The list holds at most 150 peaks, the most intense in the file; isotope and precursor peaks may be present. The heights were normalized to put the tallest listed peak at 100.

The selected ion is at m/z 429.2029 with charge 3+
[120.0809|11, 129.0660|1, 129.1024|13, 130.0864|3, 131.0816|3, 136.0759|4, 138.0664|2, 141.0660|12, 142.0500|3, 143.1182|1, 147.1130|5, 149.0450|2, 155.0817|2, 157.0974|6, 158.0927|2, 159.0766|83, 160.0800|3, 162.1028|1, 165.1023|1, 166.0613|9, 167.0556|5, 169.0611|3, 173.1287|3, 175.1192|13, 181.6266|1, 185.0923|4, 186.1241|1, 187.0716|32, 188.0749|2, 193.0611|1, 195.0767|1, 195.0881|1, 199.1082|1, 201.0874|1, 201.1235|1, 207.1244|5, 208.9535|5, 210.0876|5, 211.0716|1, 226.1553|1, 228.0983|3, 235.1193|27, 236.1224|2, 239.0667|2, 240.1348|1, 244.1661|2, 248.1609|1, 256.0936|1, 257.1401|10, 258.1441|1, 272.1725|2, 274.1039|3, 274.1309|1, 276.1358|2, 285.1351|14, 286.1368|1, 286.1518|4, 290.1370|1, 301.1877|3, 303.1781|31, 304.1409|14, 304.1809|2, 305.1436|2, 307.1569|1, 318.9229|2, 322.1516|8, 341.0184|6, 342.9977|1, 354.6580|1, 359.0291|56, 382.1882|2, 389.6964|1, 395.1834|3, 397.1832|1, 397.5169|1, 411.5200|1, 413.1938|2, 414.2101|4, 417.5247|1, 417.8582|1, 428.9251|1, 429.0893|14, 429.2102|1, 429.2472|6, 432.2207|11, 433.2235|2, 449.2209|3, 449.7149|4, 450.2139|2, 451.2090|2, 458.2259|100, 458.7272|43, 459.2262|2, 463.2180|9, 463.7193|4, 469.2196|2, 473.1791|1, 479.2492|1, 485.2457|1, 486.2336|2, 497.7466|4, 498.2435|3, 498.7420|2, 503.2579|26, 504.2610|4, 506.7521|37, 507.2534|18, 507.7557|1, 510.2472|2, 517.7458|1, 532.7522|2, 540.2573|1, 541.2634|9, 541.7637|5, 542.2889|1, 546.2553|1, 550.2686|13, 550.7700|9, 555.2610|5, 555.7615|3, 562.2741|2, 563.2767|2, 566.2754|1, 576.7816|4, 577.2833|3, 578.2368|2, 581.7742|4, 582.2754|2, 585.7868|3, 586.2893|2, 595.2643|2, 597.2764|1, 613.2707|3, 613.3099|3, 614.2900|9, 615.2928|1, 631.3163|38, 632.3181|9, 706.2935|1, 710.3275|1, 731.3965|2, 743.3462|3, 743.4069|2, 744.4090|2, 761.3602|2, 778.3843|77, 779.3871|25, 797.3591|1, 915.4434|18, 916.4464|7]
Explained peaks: 458.2259: y7^2, 159.0766: a2, 778.3843: y6, 458.7272: y7^2 iso1, 631.3163: y5, 506.7521: y8^2, 187.0716: b2, 303.1781: y2, 235.1193: int. PH, 503.2579: y4, 779.3871: y6 iso1, 915.4434: y7, 507.2534: y8^2 iso1, 304.1409: int. SPH-H2O, 285.1351: int. HF, 175.1192: y1, 550.2686: y9^2, 432.2207: y3, 120.0809: immonium F, 257.1401: int. HF-CO, 614.2900: y5-NH3, 550.7700: y9^2 iso1, 541.2634: y9-H2O^2, 632.3181: y5 iso1, 322.1516: int. SPH, 916.4464: y7 iso1, 157.0974: int. SP-CO, 207.1244: int. PH-CO, 541.7637: y9-H2O^2 iso1, 576.7816: y10-H2O^2, 449.7149: y7-NH3^2, 504.2610: y4 iso1, 286.1518: y2-NH3, 414.2101: y3-H2O, 185.0923: int. SP, 497.7466: y8-H2O^2, 274.1039: b3, 498.2435: y8-H2O^2 iso1, 160.0800: a2 iso1, 585.7868: y10^2, 449.2209: y7-H2O^2, 169.0611: b2-H2O, 577.2833: y10-H2O^2 iso1, 613.3099: y5-H2O, 761.3602: y6-NH3, 304.1809: y2 iso1, 382.1882: int. PHF, 276.1358: int. FQ, 433.2235: y3 iso1, 236.1224: int. PH iso1, 469.2196: int. SPHF, 158.0927: y1-NH3, 510.2472: int. PHFQ, 188.0749: b2 iso1, 459.2262: y7^2 iso2, 413.1938: int. HFQ, 586.2893: y10^2 iso1, 450.2139: y7-NH3^2 iso1, 305.1436: int. SPH-H2O iso1, 498.7420: y8-H2O^2 iso2, 486.2336: y4-NH3, 485.2457: y4-H2O, 258.1441: int. HF-CO iso1, 615.2928: y5-NH3 iso1, 201.0874: int. AE, 307.1569: y5-H2O^2, 710.3275: int. PHFQAE, 256.0936: b3-H2O, 389.6964: y6^2, 286.1368: int. HF iso1, 507.7557: y8^2 iso2
Peptide call: DASPHFQAEQR
Probability correct: 99%
Mods: none
Chemical formula: C54H80N18O19
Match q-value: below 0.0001
Source protein: Protein unc-84-like B (Sun2, G3I2J5)
Residues: 278-288
Organism: Cricetulus griseus
Observed mass: 1284.587 Da
Residues whose order the peaks leave open: none

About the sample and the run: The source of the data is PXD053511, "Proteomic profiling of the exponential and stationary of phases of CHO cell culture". Sample from Cricetulus griseus. Conditions of this sample: strain: CHO-K1GS (non-antibody producing); material: cell pellet; medium: CD FortiCHO with 4 mM L-glutamine; treatment: cycloheximide before harvest; dose: 100 µg/ml for 5 min; time: 96 h (exponential phase). Cleaved with trypsin. The measurements used Orbitrap Eclipse as the mass spectrometer and HCD for fragmentation.